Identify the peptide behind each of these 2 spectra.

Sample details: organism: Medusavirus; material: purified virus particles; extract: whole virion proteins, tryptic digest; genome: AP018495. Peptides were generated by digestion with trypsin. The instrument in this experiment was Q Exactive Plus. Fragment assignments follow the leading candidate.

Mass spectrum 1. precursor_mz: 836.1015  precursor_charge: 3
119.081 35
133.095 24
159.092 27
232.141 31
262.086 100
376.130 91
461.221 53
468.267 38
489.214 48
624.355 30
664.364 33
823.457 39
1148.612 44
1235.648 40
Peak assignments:
  232.141 y2
  468.267 y4
  624.355 y6
  823.457 y8
  1148.612 y11
  1235.648 y12
  262.086 b2
  376.130 b3
  489.214 b4
  461.221 a4
Leading candidate: TC(+57.02)NILVAIEQQSPDIAQGVHVGR via the M+1 peak - 0.90
Explained intensity: 81%

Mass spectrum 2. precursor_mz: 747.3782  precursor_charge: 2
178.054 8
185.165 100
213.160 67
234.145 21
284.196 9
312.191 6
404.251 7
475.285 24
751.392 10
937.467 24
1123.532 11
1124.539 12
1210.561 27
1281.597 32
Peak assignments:
  234.145 y2
  404.251 y4
  475.285 y5
  751.392 y7
  937.467 y9
  1123.532 y11
  1210.561 y12
  1281.597 y13
  213.160 b2
  284.196 b3
  185.165 a2
  1124.539 y11 iso1
Leading candidate: VIASGEGEFEAGISK - 0.99
Precursor mass error: +0.6 ppm | Explained intensity: 96%